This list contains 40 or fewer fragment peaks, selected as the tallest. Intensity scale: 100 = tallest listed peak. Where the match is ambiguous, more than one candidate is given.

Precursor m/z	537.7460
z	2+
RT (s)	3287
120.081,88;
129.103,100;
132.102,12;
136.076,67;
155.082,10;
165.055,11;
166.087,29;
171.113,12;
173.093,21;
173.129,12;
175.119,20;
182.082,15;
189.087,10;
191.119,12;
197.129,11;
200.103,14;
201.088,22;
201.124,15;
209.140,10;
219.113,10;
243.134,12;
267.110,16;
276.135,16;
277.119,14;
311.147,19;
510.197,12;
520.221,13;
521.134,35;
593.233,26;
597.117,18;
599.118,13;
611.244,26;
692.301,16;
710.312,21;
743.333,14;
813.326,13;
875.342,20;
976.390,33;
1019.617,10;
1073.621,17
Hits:
#1 HEQDTVAQF (confidence 99%)
Mods: none | Monoisotopic mass: 1073.4778 Da | Share of listed intensity explained: 31% | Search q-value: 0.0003 | From protein: Gamma-tubulin complex component 5 (TUBGCP5, Q96RT8) | Protein positions: 861-869 | Neutral mass: 1073.477 Da | Residues the ladder does not order: H1-E2, Q3-D4, A7-Q8
Peak identities: 120.081 is imm F, 166.087 is y1, 267.110 is b2, 276.135 is y2-H2O, 277.119 is y2-NH3, 510.197 is b4, 593.233 is b5-H2O, 611.244 is b5, 692.301 is b6-H2O, 710.312 is b6

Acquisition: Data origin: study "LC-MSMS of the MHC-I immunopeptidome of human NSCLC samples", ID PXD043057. Biological source: Homo sapiens. The sample: material: lung tumor tissue; clinical group: non-small cell lung carcinoma; extract: MHC class I immunoprecipitation (W6/32), eluted peptides. These peptides were analyzed without prior protease digestion. The instrument used was orbitrap.